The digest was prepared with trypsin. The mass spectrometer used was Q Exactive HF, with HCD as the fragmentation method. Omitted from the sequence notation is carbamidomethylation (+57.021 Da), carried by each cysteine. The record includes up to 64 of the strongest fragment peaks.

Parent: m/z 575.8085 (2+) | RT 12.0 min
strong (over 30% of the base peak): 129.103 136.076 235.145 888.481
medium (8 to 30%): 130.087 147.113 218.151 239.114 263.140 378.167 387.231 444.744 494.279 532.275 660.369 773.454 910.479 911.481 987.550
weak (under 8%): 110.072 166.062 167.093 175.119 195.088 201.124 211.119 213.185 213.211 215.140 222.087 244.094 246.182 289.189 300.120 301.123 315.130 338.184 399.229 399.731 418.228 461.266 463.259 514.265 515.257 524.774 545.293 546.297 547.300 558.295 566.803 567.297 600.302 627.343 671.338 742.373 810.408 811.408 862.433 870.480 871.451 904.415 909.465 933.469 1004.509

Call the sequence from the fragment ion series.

The precursor, m/z 575.8085 with charge state 2+, has neutral mass 1149.602 Da.

y ladder (C-terminus first), start = water + proton (19.018):
y1 147.113: +128.095 = K
y2 218.151: +71.038 = A
y3 289.189: +71.038 = A
y4 418.228: +129.039 = E
y5 532.275: +114.047 = N
y6 660.369: +128.094 = K
y7 773.454: +113.085 = L/I
y8 888.481: +115.027 = D
y9 987.550: +99.069 = V
Gap between the last y ion and the whole peptide (MH+): 163.06 = Y

Series: b; read from: N-terminus; start: a proton (1.007):
b2 263.140: +262.133 = possibly V + Y (order not shown)
b3 378.167: +115.027 = D
b 862.433: +484.266 = unidentified residues
b 933.469: +71.036 = A
b 1004.509: +71.040 = A
Step from the final b ion to the whole peptide (MH+ - H2O): 128.09 = K

Peptide match YVDLKNEAAK; calc. mass 1149.603 Da. The masses do not tell L from I, so that choice is not read from the ladders.

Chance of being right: 99%
Peaks accounted for:
| m/z | ion |
|---|---|
| 147.113 | y(1) |
| 218.151 | y(2) |
| 289.189 | y(3) |
| 418.228 | y(4) |
| 532.275 | y(5) |
| 660.369 | y(6) |
| 773.454 | y(7) |
| 387.231 | y(7)²⁺ |
| 888.481 | y(8) |
| 444.744 | y(8)²⁺ |
| 987.550 | y(9) |
| 494.279 | y(9)²⁺ |
| 263.140 | b(2) |
| 378.167 | b(3) |
| 862.433 | b(7) |
| 933.469 | b(8) |
| 1004.509 | b(9) |
| 129.103 | y(1)-H2O |
| 130.087 | y(1)-NH3 |
| 201.124 | y(2)-NH3 |
| 514.265 | y(5)-H2O |
| 871.451 | y(8)-NH3 |
| 235.145 | a(2) |
| 566.803 | prec-H2O²⁺ |
| 567.297 | prec-NH3²⁺ |
| 244.094 | NE internal |
| 315.130 | NEA internal |
| 136.076 | imm Y |